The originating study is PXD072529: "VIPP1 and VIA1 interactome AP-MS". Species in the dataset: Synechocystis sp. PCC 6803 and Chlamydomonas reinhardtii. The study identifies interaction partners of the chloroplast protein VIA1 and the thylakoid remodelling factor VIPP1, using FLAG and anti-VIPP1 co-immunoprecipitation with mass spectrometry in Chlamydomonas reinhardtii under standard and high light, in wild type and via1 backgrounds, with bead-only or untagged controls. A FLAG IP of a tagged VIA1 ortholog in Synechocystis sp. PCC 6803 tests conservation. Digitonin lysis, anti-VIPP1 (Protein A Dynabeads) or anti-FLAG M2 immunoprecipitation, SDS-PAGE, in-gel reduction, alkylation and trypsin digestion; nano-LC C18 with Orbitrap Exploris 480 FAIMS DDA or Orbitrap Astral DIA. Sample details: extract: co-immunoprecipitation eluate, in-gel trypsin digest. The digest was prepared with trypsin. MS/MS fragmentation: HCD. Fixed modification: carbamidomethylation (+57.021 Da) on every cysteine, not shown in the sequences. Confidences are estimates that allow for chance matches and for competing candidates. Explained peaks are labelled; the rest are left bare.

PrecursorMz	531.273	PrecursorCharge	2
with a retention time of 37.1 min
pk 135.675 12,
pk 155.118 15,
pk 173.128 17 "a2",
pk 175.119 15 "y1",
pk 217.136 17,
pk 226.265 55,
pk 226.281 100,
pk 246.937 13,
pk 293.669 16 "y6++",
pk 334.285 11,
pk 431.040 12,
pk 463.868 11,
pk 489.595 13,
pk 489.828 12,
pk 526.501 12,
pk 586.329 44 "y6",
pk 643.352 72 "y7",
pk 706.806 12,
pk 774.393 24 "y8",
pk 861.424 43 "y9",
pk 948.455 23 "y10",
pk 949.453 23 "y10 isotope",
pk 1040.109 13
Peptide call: LSSMGPGGVTR
Conf.: 0.99
Chemical formula: C43H76N14O15S
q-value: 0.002
Protein: DNA-directed RNA polymerase subunit beta N-terminal section (rpoB1, Q8HTL6)
Location: 612-622
Organism: Chlamydomonas reinhardtii
Order not fixed by the main ion series: P6-T10